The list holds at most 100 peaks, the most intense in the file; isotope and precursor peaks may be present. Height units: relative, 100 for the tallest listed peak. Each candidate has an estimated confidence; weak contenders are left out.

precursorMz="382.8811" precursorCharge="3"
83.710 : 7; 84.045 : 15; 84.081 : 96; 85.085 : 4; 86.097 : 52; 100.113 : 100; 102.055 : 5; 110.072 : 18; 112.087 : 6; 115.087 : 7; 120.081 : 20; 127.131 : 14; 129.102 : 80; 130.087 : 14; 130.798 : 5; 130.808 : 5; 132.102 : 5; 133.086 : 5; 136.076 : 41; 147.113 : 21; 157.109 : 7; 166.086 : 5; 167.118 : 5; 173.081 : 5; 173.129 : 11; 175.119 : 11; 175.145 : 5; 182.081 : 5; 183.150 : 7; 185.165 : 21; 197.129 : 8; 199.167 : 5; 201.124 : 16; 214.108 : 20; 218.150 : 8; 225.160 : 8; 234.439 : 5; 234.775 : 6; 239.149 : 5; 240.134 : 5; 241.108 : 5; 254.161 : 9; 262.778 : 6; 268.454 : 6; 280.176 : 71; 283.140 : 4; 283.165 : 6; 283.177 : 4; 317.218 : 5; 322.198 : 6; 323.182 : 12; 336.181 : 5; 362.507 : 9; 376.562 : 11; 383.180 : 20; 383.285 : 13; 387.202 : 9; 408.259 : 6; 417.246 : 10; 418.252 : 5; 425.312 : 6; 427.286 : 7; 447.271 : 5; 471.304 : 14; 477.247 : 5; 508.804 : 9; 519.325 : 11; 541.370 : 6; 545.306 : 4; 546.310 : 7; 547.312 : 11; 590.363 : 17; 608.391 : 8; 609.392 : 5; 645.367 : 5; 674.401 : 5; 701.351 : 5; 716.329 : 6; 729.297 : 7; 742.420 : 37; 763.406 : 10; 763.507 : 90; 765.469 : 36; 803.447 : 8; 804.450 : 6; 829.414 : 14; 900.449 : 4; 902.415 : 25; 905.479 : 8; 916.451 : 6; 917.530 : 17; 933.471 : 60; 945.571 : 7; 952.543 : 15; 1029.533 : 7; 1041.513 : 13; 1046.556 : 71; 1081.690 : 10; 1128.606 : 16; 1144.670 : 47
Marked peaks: 147.113 y1 +K, 218.150 y2 +A, 645.367 y6, 742.420 y7 +P, 905.479 y8 +Y, 129.102 y1-18, 130.087 y1-17, 201.124 y2-17, 387.202 b3-18, 84.045 Imm-Q-17, 84.081 Imm-K-17, 86.097 Imm-L/I, 136.076 Imm-Y, 85.085 Imm-K-17 isotope
Proposed peptides:
#1 QLYPNNKAAK - 90%
Modifications: none; Precursor mass error: +1.9 ppm; Backbone bonds with an ion: 5 of 9; Source protein: Peptidyl-prolyl cis-trans isomerase FKBP4 (FKBP4, Q02790); Location: 381-390; Order not shown by the fragments: Q1-L2, N5-A8

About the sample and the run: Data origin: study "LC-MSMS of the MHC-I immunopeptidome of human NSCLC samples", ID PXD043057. The sample is from Homo sapiens. The sample: material: lung tumor tissue; clinical group: non-small cell lung carcinoma; extract: MHC class I immunoprecipitation (W6/32), eluted peptides. Enzyme field: none; sample not digested. Instrument: orbitrap.